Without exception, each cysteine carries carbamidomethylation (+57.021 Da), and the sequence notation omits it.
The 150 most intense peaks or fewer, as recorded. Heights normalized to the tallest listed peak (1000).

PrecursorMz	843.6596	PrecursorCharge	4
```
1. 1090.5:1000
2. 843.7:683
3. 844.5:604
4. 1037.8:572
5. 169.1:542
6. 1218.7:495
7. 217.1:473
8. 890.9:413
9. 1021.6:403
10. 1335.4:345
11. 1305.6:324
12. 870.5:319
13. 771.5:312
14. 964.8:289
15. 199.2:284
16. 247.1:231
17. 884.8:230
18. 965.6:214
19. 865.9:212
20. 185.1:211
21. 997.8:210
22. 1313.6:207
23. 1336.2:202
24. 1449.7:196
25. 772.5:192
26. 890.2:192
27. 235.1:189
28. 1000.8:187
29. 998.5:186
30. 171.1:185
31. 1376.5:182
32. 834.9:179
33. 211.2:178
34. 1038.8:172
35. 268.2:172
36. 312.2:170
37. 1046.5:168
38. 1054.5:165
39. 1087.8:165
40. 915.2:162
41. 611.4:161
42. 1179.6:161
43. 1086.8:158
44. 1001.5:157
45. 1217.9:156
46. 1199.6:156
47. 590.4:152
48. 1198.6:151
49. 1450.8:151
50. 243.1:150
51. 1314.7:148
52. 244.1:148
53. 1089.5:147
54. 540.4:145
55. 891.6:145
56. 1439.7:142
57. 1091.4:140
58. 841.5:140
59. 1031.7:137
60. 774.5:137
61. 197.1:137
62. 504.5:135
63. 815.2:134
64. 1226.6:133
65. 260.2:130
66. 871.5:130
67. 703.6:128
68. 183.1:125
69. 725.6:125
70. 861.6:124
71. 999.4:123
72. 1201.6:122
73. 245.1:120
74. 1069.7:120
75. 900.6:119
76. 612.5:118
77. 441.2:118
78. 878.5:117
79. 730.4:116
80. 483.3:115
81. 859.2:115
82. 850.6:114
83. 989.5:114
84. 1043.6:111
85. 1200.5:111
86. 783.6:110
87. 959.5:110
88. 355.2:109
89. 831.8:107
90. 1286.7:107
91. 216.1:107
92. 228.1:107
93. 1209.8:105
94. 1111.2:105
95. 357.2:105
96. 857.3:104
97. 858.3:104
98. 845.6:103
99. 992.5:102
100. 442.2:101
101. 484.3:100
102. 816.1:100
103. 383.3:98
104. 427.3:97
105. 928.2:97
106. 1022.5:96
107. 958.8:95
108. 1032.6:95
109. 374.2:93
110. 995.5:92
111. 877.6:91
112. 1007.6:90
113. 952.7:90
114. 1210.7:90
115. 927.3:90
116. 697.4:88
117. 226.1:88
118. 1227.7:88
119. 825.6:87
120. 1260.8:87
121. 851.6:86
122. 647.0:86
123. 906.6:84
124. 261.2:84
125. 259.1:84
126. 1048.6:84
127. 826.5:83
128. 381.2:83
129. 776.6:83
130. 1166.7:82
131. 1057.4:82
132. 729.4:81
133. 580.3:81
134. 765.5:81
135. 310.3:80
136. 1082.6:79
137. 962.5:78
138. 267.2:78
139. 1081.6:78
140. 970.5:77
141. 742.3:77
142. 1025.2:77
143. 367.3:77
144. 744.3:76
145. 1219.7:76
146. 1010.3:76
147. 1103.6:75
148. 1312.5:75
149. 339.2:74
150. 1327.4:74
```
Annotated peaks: 185.1 [y1 +R[Label:13C(6)15N(4)]], 427.3 [y3 +IE], 540.4 [y4 +I], 611.4 [y5 +A], 771.5 [y6 +C], 870.5 [y7 +V], 998.5 [y8 +Q], 1069.7 [y9 +A], 1198.6 [y10 +E], 1313.6 [y11 +D], 1449.7 [y12 +K[Label:13C(6)15N(2)]], 850.6 [y14²⁺ +HL], 915.2 [y15²⁺ +E], 964.8 [y16²⁺ +V], 1286.7 [y21²⁺], 1335.4 [y22²⁺ +P], 890.9 [y22³⁺], 1087.8 [b18²⁺], 355.2 [b3-H2O], 217.1 [a2], 772.5 [y6 iso1], 871.5 [y7 iso1], 999.4 [y8 iso1], 1314.7 [y11 iso1], 1450.8 [y12 iso1]
Best hit: IMQNTDPHSQEYVEHLK[Label:13C(6)15N(2)]DEAQVCAIIER[Label:13C(6)15N(4)], 0.99
Matched intensity: 21%; Bond coverage: 16 of 27; Measured neutral mass: 3370.609 Da; Order not shown by the fragments: I1-D6, H8-Y12, H15-L16, I26-E27

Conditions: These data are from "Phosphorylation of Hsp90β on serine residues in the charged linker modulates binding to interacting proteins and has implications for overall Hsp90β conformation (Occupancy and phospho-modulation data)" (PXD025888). The origin of the sample is Homo sapiens. Spectra from Orbitrap Fusion. Fragments were measured at unit resolution, so match them within 0.5 m/z.